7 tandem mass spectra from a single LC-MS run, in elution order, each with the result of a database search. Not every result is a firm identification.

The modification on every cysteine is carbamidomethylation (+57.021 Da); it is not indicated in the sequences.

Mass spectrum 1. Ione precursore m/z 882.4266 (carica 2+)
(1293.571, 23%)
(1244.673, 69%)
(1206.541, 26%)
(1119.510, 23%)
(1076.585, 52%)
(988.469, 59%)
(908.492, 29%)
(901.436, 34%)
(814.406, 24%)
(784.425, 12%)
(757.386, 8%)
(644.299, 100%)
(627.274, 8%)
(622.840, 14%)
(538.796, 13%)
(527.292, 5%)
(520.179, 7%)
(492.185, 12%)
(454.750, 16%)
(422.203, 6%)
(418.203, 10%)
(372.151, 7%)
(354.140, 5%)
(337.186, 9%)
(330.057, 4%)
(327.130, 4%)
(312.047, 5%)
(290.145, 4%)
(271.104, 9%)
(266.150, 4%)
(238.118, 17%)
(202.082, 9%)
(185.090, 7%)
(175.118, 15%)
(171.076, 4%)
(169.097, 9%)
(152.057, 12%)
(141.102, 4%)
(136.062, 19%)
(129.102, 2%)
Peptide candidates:
- SPS(+79.97)PAPAPAPAAAAGPPTR, 70%
- S(+79.97)PSPAPAPAPAAAAGPPTR, 15%
Precursor neutral mass: 1762.839 Da
Ions assigned, taking the likeliest candidate:
mz,ion
175.12,y1+ +R
527.29,y5+
908.49,y10+
454.75,y10++
1076.59,y12+ +PA
538.80,y12++
1244.67,y14+ +PA
622.84,y14++
185.09,b2+ +SP
520.18,b5+ +S(+79.97)PA
422.20,b5-H3PO4+
492.19,a5+
266.15,PAP internal
337.19,PAPA internal

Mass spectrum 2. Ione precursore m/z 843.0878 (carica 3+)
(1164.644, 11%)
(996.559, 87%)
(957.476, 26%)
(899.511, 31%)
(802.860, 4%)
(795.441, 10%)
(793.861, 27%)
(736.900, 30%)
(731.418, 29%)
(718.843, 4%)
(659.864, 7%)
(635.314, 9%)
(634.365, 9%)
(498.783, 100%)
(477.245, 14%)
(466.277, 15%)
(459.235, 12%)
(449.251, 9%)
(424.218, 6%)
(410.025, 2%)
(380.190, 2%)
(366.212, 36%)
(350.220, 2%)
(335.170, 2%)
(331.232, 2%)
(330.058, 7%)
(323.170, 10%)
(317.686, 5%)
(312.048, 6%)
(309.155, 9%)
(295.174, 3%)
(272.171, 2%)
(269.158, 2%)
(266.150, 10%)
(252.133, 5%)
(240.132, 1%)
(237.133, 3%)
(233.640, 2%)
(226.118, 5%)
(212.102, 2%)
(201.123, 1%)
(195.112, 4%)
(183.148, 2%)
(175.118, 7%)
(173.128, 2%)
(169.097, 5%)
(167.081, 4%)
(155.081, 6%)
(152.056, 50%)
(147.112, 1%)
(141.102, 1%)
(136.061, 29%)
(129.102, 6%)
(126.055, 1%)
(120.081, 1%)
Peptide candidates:
- ISPS(+79.97)GPGGPGPAPGPGPAPPAPPAPPPR, 65%
- IS(+79.97)PSGPGGPGPAPGPGPAPPAPPAPPPR, 30%
Precursor neutral mass: 2526.242 Da
Ions assigned, taking the likeliest candidate:
mz,ion
175.12,y1+ +R
272.17,y2+ +P
466.28,y4+ +PP
233.64,y4++
269.16,y5++ +A
634.37,y6+ +P
317.69,y6++
731.42,y7+ +P
366.21,y7++
899.51,y9+ +PA
996.56,y10+ +P
498.78,y10++
1164.64,y12+ +PA
659.86,y14++ +PG
736.90,y16++ +PG
201.12,b2+ +IS
449.25,y4-NH3+
424.22,b5-H3PO4+
635.31,b8-H3PO4+
957.48,b12-H3PO4+
173.13,a2+
141.10,PA-CO internal
155.08,GP internal
169.10,PA internal
195.11,PP internal
212.10,GPG internal
226.12,GPA internal
252.13,PGP internal
266.15,PAP internal
309.16,PGGP internal
323.17,PGPA internal
477.25,PGPAPG internal

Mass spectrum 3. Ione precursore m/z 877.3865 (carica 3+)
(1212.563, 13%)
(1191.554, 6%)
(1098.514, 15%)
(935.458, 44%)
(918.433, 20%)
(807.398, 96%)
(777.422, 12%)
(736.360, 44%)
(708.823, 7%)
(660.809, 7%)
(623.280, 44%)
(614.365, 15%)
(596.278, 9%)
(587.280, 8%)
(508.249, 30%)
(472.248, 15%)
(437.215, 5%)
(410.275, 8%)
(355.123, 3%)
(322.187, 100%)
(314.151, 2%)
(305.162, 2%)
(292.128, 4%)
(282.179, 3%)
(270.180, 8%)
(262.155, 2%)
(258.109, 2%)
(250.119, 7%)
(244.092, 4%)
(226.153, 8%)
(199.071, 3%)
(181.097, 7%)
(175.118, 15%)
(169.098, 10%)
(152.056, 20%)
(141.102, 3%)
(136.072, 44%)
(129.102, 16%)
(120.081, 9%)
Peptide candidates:
- KPALGFYDTS(+79.97)EENYQALDADFR, 50%
- KPALGFYDT(+79.97)SEENYQALDADFR, 45%
Precursor neutral mass: 2629.138 Da
Ions assigned, taking the likeliest candidate:
mz,ion
175.12,y1+ +R
322.19,y2+ +F
437.22,y3+ +D
508.25,y4+ +A
623.28,y5+ +D
736.36,y6+ +L
807.40,y7+ +A
935.46,y8+ +Q
1098.51,y9+ +Y
1212.56,y10+ +N
226.15,b2+ +KP
410.28,b4+ +AL
614.37,b6+ +GF
777.42,b7+ +Y
305.16,y2-NH3+
918.43,y8-NH3+
1191.55,b11-H3PO4+
596.28,b11-H3PO4++
660.81,b12-H3PO4++
141.10,PA-CO internal
169.10,PA internal
244.09,EN internal
282.18,PAL internal
292.13,YQ internal
120.08,F immonium

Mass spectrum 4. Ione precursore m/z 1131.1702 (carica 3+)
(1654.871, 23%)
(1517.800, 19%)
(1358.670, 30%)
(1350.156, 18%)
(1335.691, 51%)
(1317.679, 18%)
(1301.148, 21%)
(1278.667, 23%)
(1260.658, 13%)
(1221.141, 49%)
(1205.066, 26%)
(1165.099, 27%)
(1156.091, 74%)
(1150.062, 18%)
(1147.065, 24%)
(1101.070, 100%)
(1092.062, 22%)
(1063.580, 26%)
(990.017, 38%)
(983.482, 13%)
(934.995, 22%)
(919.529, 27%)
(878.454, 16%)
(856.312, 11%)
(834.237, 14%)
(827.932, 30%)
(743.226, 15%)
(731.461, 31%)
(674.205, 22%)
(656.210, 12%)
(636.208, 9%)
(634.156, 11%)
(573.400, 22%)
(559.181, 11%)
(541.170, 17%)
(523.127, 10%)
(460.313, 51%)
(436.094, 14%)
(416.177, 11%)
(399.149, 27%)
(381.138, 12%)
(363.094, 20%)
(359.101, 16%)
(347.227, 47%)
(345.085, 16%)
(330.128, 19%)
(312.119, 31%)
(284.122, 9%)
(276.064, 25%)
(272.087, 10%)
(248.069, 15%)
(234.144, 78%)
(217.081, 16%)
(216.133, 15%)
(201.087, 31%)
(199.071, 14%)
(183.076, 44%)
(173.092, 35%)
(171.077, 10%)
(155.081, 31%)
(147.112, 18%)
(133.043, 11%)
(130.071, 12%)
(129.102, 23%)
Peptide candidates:
- EAESCDCLQGFQLTHS(+79.97)LGGGTGSGMGTLLISK, 95%
Precursor error: -1.3 ppm
Precursor neutral mass: 3390.489 Da
Ions assigned:
mz,ion
147.11,y1+ +K
234.14,y2+ +S
347.23,y3+ +I
460.31,y4+ +L
573.40,y5+ +L
731.46,y7+ +GT
919.53,y9+ +GM
1063.58,y11+ +GS
1278.67,y14+ +GGT
1335.69,y15+ +G
1150.06,y23++
201.09,b2+ +EA
330.13,b3+ +E
129.10,y1-H2O+
216.13,y2-H2O+
1260.66,y14-H2O+
1317.68,y15-H2O+
1517.80,y17-H3PO4+
827.93,y18-H3PO4++
878.45,y19-H3PO4++
935.00,y20-H3PO4++
1101.07,y23-H3PO4++
1165.10,y24-H3PO4++
183.08,b2-H2O+
312.12,b3-H2O+
399.15,b4-H2O+
559.18,b5-H2O+
674.21,b6-H2O+
834.24,b7-H2O+
173.09,a2+
199.07,ES-H2O internal
217.08,ES internal
248.07,SC internal
276.06,CD internal
345.09,SCD-H2O internal
363.09,SCD internal
436.09,CDC internal
523.13,SCDC internal
133.04,C(cam) immonium

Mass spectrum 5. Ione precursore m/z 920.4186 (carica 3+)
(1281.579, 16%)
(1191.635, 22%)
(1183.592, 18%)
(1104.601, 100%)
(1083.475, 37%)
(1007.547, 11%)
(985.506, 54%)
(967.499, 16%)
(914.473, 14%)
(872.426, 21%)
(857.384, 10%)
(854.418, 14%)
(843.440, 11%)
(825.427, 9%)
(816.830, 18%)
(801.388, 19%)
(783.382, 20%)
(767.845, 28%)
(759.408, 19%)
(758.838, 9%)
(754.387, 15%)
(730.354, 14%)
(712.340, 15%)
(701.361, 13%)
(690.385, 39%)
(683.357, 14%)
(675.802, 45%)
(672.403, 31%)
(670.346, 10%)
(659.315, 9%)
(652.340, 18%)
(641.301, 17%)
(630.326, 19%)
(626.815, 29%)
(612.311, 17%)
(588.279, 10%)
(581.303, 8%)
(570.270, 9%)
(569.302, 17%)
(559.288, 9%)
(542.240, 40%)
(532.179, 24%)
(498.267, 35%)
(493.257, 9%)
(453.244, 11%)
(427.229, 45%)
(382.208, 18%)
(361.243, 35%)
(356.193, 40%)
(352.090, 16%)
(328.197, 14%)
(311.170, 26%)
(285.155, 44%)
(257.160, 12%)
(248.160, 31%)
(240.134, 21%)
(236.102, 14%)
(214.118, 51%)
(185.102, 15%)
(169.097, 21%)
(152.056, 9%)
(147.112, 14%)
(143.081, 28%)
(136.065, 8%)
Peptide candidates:
- AAAAAAAATMALAAPSS(+79.97)PTPES(+79.97)PTMLTK, 85%
- AAAAAAAATMALAAPS(+79.97)SPTPES(+79.97)PTMLTK, 10%
Precursor error: -0.7 ppm
Precursor neutral mass: 2758.234 Da
Ions assigned, taking the likeliest candidate:
mz,ion
147.11,y1+ +K
248.16,y2+ +T
361.24,y3+ +L
690.39,y6+ +PTM
857.38,y7+ +S(+79.97)
1083.48,y9+ +PE
542.24,y9++
1281.58,y11+ +PT
816.83,y14++ +PSS(+79.97)
143.08,b2+ +AA
214.12,b3+ +A
285.16,b4+ +A
356.19,b5+ +A
427.23,b6+ +A
498.27,b7+ +A
569.30,b8+ +A
670.35,b9+ +T
801.39,b10+ +M
872.43,b11+ +A
985.51,b12+ +L
759.41,y7-H3PO4+
493.26,y9-H3PO4++
1183.59,y11-H3PO4+
675.80,y12-H3PO4++
767.85,y14-H3PO4++
652.34,b9-H2O+
783.38,b10-H2O+
854.42,b11-H2O+
967.50,b12-H2O+
257.16,a4+
328.20,a5+
169.10,AP internal
240.13,AAP internal
352.09,PSS(+79.97) internal

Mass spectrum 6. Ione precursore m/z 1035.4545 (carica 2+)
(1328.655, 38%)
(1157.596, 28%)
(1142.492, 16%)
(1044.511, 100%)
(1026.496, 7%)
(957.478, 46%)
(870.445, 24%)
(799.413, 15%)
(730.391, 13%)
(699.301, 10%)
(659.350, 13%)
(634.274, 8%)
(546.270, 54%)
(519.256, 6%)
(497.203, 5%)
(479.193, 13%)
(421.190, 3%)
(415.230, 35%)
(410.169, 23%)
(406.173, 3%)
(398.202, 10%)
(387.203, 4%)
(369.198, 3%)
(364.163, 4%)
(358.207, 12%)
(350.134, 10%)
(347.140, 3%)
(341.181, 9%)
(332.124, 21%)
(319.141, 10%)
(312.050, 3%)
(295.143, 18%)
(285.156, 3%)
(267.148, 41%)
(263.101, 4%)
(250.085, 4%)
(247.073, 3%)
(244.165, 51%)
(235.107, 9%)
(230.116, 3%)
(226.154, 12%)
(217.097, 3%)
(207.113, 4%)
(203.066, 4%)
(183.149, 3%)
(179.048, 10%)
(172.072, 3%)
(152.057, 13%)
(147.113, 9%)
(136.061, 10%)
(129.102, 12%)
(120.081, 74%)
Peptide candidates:
- FFDSFGNLSSAS(+79.97)AIMGNPK, 98%
Precursor error: -1.0 ppm
Precursor neutral mass: 2068.894 Da
Ions assigned:
mz,ion
147.11,y1+ +K
244.17,y2+ +P
358.21,y3+ +N
415.23,y4+ +G
546.27,y5+ +M
659.35,y6+ +I
730.39,y7+ +A
1142.49,y11+
295.14,b2+ +FF
410.17,b3+ +D
497.20,b4+ +S
129.10,y1-H2O+
226.15,y2-H2O+
341.18,y3-NH3+
398.20,y4-NH3+
799.41,y8-H3PO4+
870.45,y9-H3PO4+
957.48,y10-H3PO4+
1044.51,y11-H3PO4+
1157.60,y12-H3PO4+
1328.66,y14-H3PO4+
479.19,b4-H2O+
267.15,a2+
172.07,GN internal
203.07,DS internal
207.11,SF-CO internal
217.10,SF-H2O internal
235.11,SF internal
263.10,FD internal
285.16,GNL internal
319.14,FGN internal
332.12,FDS-H2O internal
350.13,FDS internal
406.17,SFGN internal
120.08,F immonium

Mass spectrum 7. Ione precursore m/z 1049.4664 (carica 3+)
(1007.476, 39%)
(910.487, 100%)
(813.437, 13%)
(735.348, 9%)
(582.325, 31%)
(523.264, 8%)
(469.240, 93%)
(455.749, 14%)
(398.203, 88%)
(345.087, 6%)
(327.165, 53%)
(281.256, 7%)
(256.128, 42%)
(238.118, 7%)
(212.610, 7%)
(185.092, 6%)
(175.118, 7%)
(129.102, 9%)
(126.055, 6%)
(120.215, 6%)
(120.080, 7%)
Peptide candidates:
- (+42.01)-AAAAAALSGAGT(+79.97)PPAGGGAGGGGAGGGGS(+79.97)PPGGWAVAR, 75%
- (+42.01)-AAAAAALS(+79.97)GAGTPPAGGGAGGGGAGGGGS(+79.97)PPGGWAVAR, 15%
Precursor neutral mass: 3145.377 Da
Ions assigned, taking the likeliest candidate:
mz,ion
175.12,y1+ +R
813.44,y8+
910.49,y9+ +P
455.75,y9++
185.09,b2+ +(+42.01)-AA
256.13,b3+ +A
327.17,b4+ +A
398.20,b5+ +A
469.24,b6+ +A
582.33,b7+ +L
1007.48,y26-H3PO4++
238.12,b3-H2O+

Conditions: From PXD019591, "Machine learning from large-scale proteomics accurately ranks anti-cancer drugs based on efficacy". Sample species: Homo sapiens. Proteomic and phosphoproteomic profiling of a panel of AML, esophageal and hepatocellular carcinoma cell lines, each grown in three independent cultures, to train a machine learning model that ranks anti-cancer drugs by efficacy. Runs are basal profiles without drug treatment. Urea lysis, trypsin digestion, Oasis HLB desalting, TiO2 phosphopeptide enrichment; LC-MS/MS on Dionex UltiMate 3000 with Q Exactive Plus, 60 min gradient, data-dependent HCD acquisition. Experimental condition: material: cancer cell line. Proteolytic enzyme: trypsin. The experiment used Q Exactive Plus as its mass spectrometer.